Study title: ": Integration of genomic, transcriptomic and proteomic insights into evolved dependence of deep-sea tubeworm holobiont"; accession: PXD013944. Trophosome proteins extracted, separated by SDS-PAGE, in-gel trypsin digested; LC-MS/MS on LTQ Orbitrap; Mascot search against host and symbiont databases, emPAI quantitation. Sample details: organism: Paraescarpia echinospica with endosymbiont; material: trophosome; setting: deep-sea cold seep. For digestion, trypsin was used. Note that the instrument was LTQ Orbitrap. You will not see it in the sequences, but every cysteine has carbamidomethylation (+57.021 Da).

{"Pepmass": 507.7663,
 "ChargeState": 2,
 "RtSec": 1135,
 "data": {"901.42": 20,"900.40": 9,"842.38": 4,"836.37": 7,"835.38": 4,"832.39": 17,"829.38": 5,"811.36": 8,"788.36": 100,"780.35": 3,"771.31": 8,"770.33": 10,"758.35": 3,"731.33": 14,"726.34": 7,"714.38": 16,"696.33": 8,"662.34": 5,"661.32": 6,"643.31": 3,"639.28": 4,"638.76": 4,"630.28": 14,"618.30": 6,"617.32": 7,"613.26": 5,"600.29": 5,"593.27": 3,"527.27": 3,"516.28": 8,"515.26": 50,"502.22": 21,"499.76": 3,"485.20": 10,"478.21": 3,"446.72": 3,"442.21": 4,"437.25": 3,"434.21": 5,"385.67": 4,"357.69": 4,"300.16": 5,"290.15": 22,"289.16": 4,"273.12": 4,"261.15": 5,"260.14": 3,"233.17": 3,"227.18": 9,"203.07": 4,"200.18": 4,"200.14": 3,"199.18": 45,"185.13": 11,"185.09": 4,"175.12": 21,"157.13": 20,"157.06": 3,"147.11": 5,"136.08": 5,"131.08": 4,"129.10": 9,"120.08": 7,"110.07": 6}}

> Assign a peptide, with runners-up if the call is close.
1. IIGTQPDDR - 99%

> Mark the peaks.
175.12 is y1, 199.18 is a2, 227.18 is b2, 273.12 is y2-17, 290.15 is y2, 385.67 is y7-18^2+, 485.20 is y4-17, 502.22 is y4, 613.26 is y5-17, 630.28 is y5, 731.33 is y6, 788.36 is y7